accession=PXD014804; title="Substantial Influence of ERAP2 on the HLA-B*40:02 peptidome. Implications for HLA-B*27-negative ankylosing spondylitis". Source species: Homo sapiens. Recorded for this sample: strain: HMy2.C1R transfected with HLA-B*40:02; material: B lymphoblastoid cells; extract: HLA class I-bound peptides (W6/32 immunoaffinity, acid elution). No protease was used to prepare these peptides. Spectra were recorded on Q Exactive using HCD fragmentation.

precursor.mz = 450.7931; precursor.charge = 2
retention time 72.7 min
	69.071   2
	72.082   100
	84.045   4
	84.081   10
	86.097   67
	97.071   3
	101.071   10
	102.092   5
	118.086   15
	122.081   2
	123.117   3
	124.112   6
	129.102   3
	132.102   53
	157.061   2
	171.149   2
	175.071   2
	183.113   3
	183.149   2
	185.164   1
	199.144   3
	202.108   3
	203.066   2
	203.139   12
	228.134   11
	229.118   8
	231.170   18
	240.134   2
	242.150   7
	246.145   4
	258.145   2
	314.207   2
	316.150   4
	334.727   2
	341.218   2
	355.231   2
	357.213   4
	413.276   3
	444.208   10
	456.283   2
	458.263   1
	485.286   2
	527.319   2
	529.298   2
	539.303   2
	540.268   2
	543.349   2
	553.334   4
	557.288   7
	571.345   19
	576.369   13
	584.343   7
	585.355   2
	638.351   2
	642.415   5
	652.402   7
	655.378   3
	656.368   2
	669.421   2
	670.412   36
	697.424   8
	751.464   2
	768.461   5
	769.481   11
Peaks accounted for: 72.08 [immonium V], 84.05 [immonium E-H2O], 84.08 [immonium K-NH3], 86.10 [immonium L/I], 132.10 [y1], 171.15 [VV-CO internal], 199.14 [VV internal], 229.12 [EV internal], 231.17 [y2], 240.13 [b2-H2O], 258.15 [b2], 314.21 [VTI internal], 357.21 [b3], 413.28 [VTIV internal], 458.26 [b4], 543.35 [a5], 553.33 [b5-H2O], 571.35 [b5], 642.42 [a6], 652.40 [b6-H2O], 670.41 [b6], 751.46 [b7-H2O], 769.48 [b7]
Call: KEVTIVVL
P(correct): 0.99
PTMs: none; Molecular formula: C42H77N9O12; Monoisotopic mass: 899.5692 Da; Share of listed intensity explained: 67%; Source protein: NF-kappa-B inhibitor-interacting Ras-like protein 2 (NKIRAS2, Q9NYR9); Protein positions: 111-118; Observed mass: 899.572 Da